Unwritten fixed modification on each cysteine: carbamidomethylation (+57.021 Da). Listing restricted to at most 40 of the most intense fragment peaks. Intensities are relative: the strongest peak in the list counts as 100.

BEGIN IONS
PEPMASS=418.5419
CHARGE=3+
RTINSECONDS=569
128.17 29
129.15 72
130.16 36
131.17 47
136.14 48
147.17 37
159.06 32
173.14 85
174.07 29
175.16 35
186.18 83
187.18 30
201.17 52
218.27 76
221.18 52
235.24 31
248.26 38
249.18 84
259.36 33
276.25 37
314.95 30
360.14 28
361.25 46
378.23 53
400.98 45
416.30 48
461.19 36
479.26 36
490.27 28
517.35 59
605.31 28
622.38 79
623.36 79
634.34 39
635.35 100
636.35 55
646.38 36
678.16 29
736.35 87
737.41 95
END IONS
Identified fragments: y1-H2O 129.15, y1 147.17, a2 221.18, b2 249.18, y6^3+ or y4^2+ 259.36, y5-H2O^2+ 314.95, b3-H2O or b6-H2O^2+ 360.14, b3 378.23, y3 416.30, b4-H2O 461.19, b4 479.26, y4 517.35, y5 646.38, b6 737.41
Match: [Gln->pyro-Glu]-QHETEETIRK
Estimated confidence: secure, 99%
Modifications: cyclisation to pyroglutamate on the N-terminus
Molecular formula: C52H84N16O20
Theoretical neutral mass: 1252.6048 Da
Mass error: -0.7 ppm
Share of listed intensity explained: 35%
Bond coverage: 7 of 9
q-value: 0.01
From protein: Centrosomal protein of 112 kDa (CEP112, Q8N8E3)
Position in protein: 305-314
Organism: Homo sapiens
Neutral mass: 1252.604 Da
Stretches of unproven order: Q1-H2, I8-R9

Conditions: Species in the dataset: Homo sapiens and Human coronavirus OC43. Sample details: strain: HEK293; material: cells. Proteins were cut into peptides with trypsin. The instrument was Orbitrap Fusion Lumos, and the fragmentation method was HCD. Fragment tolerance: 0.5 m/z.